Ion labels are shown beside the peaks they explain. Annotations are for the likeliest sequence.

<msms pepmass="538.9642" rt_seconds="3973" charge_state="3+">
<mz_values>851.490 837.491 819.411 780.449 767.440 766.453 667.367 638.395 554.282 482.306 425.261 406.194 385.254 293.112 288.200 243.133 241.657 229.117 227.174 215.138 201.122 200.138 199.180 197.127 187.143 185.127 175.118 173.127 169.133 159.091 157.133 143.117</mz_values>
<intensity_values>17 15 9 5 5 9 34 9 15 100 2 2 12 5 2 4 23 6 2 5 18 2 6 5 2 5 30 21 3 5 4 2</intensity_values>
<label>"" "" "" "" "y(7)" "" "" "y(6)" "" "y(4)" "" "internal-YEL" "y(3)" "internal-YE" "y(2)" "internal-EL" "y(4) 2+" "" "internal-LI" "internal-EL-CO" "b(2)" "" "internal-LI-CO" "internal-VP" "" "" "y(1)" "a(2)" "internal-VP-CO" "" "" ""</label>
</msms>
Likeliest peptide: TVYELIEEGVPPLR (confidence 0.50); TVYELLEEGVPPLR (confidence 0.50)
These differ only by I and L, which have the same mass.
Observed mass: 1613.871 Da

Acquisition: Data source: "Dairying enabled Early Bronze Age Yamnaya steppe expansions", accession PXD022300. The sample: organism: Homo sapiens; material: dental calculus (ancient). Digestion was done with trypsin. The instrument was Q Exactive HF.